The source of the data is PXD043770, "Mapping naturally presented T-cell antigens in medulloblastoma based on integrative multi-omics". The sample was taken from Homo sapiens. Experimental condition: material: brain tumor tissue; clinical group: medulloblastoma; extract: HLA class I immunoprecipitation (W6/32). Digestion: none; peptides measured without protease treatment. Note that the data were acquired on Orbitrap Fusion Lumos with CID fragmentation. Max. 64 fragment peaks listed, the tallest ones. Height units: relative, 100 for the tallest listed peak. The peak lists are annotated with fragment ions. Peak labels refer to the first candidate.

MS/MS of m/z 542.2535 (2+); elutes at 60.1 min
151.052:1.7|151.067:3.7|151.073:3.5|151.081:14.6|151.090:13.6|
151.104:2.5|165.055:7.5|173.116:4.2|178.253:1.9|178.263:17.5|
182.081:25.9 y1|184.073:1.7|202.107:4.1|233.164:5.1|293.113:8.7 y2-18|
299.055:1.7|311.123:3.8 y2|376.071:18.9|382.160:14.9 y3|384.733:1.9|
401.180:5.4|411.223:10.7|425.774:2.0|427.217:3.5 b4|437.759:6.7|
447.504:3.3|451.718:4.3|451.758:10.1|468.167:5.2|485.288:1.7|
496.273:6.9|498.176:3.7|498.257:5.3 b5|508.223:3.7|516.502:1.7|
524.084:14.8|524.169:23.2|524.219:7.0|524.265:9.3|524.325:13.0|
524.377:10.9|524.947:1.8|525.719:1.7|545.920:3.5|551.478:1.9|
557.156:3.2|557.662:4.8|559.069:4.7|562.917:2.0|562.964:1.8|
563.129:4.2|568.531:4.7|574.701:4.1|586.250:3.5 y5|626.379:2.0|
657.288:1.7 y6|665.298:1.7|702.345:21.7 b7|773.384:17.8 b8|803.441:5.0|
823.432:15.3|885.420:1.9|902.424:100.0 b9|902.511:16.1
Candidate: LPSEAGFAEY
Probability: 99%
PTMs: none; Calculated monoisotopic mass: 1082.4920 Da; Intensity explained: 39%; Bond coverage: 5 of 9; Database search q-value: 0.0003; Taxon: Homo sapiens; Neutral mass: 1082.492 Da